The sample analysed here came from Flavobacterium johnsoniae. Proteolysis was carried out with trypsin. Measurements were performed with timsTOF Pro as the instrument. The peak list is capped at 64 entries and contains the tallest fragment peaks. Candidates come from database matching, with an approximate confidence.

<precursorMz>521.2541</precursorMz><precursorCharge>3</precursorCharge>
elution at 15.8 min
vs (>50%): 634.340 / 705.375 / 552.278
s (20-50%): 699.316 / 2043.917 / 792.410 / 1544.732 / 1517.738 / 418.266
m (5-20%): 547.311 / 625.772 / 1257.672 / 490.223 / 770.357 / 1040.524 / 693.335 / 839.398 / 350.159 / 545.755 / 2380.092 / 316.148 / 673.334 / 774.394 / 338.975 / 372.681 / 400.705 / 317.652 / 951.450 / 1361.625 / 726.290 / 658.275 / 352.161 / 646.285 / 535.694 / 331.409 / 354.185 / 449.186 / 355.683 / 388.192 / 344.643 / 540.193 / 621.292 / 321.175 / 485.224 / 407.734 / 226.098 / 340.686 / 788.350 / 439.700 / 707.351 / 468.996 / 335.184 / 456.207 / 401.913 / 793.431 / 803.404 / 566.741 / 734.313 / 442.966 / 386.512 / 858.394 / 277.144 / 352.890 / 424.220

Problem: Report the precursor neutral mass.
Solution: With 1.00728 as the proton mass, (m/z − 1.00728) × 3 = 1560.740 Da.

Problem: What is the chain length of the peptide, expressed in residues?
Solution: 15 residues in total.

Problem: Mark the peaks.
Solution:
- 418.266: y_4
- 547.311: y_5
- 634.340: y_6
- 705.375: y_7
- 792.410: y_8
- 1361.625: y_13
- 552.278: b_5
- 699.316: b_6
- 350.159: b_6(2+)
- 770.357: b_7
- 774.394: y_8-H2O
- 388.192: y_8-NH3(2+)
- 951.450: b_10-CH4SO
- 316.148: SEV internal
- 352.161: HVD internal

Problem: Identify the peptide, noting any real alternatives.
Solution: LSHVDM(+15.99)ASASEVTAK (99%)

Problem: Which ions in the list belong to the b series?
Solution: b5, b6 and b7.

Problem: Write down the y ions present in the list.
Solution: y4, y5, y6, y7, y8 and y13.

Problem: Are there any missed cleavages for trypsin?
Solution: None were missed.

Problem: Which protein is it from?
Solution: Na+/H+-dicarboxylate symporter (SAMN05444388_10245, A0A1M5ID23), residues 122 to 136.